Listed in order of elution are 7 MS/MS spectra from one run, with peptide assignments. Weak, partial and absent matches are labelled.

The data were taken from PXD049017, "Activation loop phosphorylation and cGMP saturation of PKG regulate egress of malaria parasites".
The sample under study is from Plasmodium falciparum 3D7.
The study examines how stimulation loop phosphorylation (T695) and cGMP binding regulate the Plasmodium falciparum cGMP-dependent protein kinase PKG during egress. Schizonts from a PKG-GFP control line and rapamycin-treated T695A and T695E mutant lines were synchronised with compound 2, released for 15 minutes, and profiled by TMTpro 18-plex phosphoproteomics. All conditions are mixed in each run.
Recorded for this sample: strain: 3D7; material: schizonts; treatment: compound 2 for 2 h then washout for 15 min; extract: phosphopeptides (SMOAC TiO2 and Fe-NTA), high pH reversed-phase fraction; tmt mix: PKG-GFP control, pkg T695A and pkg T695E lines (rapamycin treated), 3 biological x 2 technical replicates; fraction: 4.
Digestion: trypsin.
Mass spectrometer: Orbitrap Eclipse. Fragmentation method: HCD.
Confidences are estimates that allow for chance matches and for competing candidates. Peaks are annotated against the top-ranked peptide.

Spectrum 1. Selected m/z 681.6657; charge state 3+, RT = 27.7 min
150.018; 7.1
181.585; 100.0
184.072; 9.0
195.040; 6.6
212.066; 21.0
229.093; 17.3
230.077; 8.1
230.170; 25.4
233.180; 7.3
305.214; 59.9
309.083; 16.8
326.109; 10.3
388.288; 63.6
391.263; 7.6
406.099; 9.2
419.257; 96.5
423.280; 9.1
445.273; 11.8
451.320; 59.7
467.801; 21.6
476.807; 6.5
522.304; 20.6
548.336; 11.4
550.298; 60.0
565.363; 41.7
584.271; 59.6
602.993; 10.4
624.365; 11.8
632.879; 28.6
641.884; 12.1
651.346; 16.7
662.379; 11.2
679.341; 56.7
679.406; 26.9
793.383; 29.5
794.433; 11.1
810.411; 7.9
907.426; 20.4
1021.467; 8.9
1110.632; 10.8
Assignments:
m/z 451.32: y1
m/z 565.36: y2
m/z 679.41: y3
m/z 794.43: y4
m/z 419.26: b1
m/z 550.30: b2
m/z 679.34: b3
m/z 793.38: b4
m/z 907.43: b5
m/z 1021.47: b6
m/z 548.34: y2-NH3
m/z 662.38: y3-NH3
m/z 391.26: a1
m/z 522.30: a2
m/z 651.35: a3
m/z 229.09: int(NN)
m/z 230.08: int(ND)
m/z 305.21: tag ion
Match: (+304.21)-NMENNNNNDNNK(+304.21) (confidence 99%)
Modified residues: a TMTpro tag on the N-terminus and a TMTpro tag on K12
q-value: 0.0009

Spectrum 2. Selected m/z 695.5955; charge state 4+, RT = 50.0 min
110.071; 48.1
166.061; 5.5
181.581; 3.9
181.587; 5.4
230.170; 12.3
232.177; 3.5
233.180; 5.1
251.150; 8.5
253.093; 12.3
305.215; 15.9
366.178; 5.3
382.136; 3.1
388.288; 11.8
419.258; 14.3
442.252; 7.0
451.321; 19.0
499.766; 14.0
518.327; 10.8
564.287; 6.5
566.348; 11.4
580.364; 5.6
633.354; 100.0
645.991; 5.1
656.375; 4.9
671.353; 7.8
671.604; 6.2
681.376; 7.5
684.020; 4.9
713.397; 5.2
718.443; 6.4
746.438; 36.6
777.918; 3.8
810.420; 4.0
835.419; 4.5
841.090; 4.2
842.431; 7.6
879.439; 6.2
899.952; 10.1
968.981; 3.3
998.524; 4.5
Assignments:
m/z 451.32: y1
m/z 566.35: y2
m/z 681.38: y3
m/z 810.42: y4
m/z 419.26: b1
m/z 518.33: b2
m/z 633.35: b3
m/z 746.44: b4
m/z 442.25: b5(2+)
m/z 998.52: b6
m/z 499.77: b6(2+)
m/z 564.29: b7(2+)
m/z 879.44: y5-H3PO4
m/z 656.38: y6-H3PO4(2+)
m/z 713.40: y7-H3PO4(2+)
m/z 777.92: y8-H3PO4(2+)
m/z 842.43: y9-H3PO4(2+)
m/z 899.95: y10-H3PO4(2+)
m/z 718.44: a4
m/z 251.15: int(IH)
m/z 253.09: int(HD)
m/z 366.18: int(DIH)
m/z 382.14: int(HDE)
m/z 110.07: imm H
m/z 305.22: tag ion
Match: (+304.21)-NVDIHDEENK(+304.21)S(+79.97)EDDK(+304.21) (confidence 99%)
Modified residues: a TMTpro tag on the N-terminus, a TMTpro tag on K10, phosphorylation on S11 and a TMTpro tag on K15
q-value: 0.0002

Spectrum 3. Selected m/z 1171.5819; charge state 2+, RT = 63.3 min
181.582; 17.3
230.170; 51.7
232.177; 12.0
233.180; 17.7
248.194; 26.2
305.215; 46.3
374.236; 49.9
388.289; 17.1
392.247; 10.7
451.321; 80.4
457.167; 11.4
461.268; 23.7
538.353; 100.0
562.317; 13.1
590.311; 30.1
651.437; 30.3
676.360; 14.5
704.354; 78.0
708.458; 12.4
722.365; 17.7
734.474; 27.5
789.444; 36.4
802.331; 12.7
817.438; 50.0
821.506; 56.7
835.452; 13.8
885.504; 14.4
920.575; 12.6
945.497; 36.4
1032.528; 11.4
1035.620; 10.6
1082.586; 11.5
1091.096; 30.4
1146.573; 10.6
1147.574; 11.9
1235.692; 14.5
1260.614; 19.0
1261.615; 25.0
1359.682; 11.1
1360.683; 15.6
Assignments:
m/z 451.32: y1
m/z 538.35: y2
m/z 651.44: y3
m/z 885.50: y5
m/z 392.25: b1
m/z 802.33: b4
m/z 734.47: y4-CH4SO
m/z 821.51: y5-CH4SO
m/z 920.58: y6-CH4SO
m/z 1235.69: y9-CH4SO
m/z 461.27: b2-H3PO4
m/z 590.31: b3-H3PO4
m/z 704.35: b4-H3PO4
m/z 817.44: b5-H3PO4
m/z 945.50: b6-H3PO4
m/z 1032.53: b7-H3PO4
m/z 1146.57: b8-H3PO4
m/z 1260.61: b9-H3PO4
m/z 1359.68: b10-H3PO4
m/z 305.22: tag ion
m/z 1147.57: b8-H3PO4 13C
m/z 1261.62: b9-H3PO4 13C
m/z 1360.68: b10-H3PO4 13C
Match: (+304.21)-SS(+79.97)ENIQSNNVSM(+15.99)ISK(+304.21) (confidence 55%); or (+304.21)-S(+79.97)SENIQSNNVSM(+15.99)ISK(+304.21) (confidence 45%)

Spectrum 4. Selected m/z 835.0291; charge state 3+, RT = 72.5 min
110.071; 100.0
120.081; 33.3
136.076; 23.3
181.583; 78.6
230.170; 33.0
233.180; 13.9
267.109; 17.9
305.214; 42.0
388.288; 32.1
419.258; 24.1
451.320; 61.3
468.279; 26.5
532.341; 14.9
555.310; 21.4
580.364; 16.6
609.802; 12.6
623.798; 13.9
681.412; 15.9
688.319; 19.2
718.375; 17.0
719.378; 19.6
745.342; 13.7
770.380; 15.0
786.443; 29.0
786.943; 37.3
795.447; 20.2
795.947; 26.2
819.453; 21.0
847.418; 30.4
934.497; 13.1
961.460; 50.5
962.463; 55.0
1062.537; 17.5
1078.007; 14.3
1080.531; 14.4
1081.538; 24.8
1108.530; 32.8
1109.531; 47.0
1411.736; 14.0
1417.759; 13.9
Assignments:
m/z 451.32: y1
m/z 580.36: y2
m/z 681.41: y3
m/z 468.28: b1
m/z 555.31: b2
m/z 718.38: b3
m/z 847.42: b4
m/z 961.46: b5
m/z 1108.53: b6
m/z 1080.53: a6
m/z 110.07: imm H
m/z 120.08: imm F
m/z 136.08: imm Y
m/z 305.21: tag ion
m/z 962.46: b5 13C
Match: (+304.21)-YSYENFHENS(+79.97)S(+79.97)TEK(+304.21) (confidence 95%)
Modified residues: a TMTpro tag on the N-terminus, phosphorylation on S10, phosphorylation on S11 and a TMTpro tag on K14
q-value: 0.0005

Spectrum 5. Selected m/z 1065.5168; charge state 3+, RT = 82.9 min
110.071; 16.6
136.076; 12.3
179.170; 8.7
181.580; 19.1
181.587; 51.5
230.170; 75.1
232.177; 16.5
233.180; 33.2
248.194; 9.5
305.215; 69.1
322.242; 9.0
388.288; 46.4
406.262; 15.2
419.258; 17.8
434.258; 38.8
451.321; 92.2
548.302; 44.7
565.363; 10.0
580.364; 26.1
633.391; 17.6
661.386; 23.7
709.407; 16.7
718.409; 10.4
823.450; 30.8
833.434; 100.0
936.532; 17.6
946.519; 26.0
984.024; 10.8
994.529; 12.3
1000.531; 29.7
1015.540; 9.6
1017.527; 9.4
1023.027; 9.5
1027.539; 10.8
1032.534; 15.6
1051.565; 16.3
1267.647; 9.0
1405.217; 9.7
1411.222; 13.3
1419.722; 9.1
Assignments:
m/z 451.32: y1
m/z 580.36: y2
m/z 709.41: y3
m/z 823.45: y4
m/z 936.53: y5
m/z 1051.57: y6
m/z 434.26: b1
m/z 548.30: b2
m/z 661.39: b3
m/z 718.41: b4
m/z 833.43: b5
m/z 946.52: b6
m/z 1015.54: b7-H2O
m/z 406.26: a1
m/z 633.39: a3
m/z 305.22: tag ion
Match: (+304.21)-ENIGDISS(+79.97)S(+79.97)K(+304.21)ENTDINEEK(+304.21) (confidence 30%); or (+304.21)-ENIGDIS(+79.97)SS(+79.97)K(+304.21)ENTDINEEK(+304.21) (confidence 25%); or (+304.21)-ENIGDIS(+79.97)S(+79.97)SK(+304.21)ENTDINEEK(+304.21) (confidence 20%); or (+304.21)-ENIGDISSS(+79.97)K(+304.21)ENT(+79.97)DINEEK(+304.21) (confidence 10%)

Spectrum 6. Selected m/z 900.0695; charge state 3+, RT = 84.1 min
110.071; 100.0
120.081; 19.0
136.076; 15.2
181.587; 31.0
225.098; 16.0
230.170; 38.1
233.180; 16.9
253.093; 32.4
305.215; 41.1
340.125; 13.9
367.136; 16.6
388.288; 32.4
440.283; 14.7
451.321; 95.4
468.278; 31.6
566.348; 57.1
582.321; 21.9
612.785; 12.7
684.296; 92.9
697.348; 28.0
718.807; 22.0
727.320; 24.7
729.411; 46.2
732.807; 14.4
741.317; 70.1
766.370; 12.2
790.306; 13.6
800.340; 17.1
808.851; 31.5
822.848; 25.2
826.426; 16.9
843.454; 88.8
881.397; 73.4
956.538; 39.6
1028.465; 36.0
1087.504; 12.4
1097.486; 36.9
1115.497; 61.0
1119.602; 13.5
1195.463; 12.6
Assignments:
m/z 451.32: y1
m/z 566.35: y2
m/z 729.41: y3
m/z 843.45: y4
m/z 956.54: y5
m/z 1119.60: y6
m/z 468.28: b1
m/z 582.32: b2
m/z 697.35: b3
m/z 790.31: b10(2+)
m/z 826.43: y4-NH3
m/z 766.37: b4-H3PO4
m/z 881.40: b5-H3PO4
m/z 1028.47: b6-H3PO4
m/z 1115.50: b7-H3PO4
m/z 1195.46: b7-H2O
m/z 684.30: b9-H3PO4(2+)
m/z 741.32: b10-H3PO4(2+)
m/z 822.85: b11-H3PO4(2+)
m/z 440.28: a1
m/z 225.10: int(SH)
m/z 253.09: int(HD)
m/z 340.13: int(SHD)
m/z 367.14: int(HDN)
m/z 110.07: imm H
m/z 120.08: imm F
m/z 136.08: imm Y
m/z 305.22: tag ion
Match: (+304.21)-YNDS(+79.97)DFSHDNYINYDK(+304.21) (confidence 99%)
Modified residues: a TMTpro tag on the N-terminus, phosphorylation on S4 and a TMTpro tag on K16
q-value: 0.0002

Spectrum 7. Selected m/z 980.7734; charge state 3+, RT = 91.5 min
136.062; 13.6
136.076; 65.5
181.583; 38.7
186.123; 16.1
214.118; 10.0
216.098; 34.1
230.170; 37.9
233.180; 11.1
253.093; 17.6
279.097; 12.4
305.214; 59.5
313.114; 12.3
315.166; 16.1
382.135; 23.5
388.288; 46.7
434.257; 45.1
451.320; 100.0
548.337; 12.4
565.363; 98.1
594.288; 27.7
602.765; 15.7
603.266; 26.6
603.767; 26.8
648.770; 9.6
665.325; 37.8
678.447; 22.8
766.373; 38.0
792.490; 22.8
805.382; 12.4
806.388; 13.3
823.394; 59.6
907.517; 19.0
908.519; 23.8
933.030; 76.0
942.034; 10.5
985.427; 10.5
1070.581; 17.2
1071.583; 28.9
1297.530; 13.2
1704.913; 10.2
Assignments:
m/z 451.32: y1
m/z 565.36: y2
m/z 678.45: y3
m/z 792.49: y4
m/z 907.52: y5
m/z 1070.58: y6
m/z 434.26: b1
m/z 594.29: b2
m/z 665.33: b3
m/z 766.37: b4
m/z 823.39: b5
m/z 548.34: y2-NH3
m/z 805.38: b5-H2O
m/z 186.12: int(NV-CO)
m/z 214.12: int(NV)
m/z 216.10: int(TN)
m/z 279.10: int(YD)
m/z 315.17: int(TNV)
m/z 136.08: imm Y
m/z 305.21: tag ion
Match: (+304.21)-EC(+57.02)ATGC(+57.02)S(+79.97)NEYTNVYDNLNK(+304.21) (confidence 80%); or (+304.21)-EC(+57.02)ATGC(+57.02)SNEYT(+79.97)NVYDNLNK(+304.21) (confidence 10%); or (+304.21)-EC(+57.02)ATGC(+57.02)SNEY(+79.97)TNVYDNLNK(+304.21) (confidence 10%)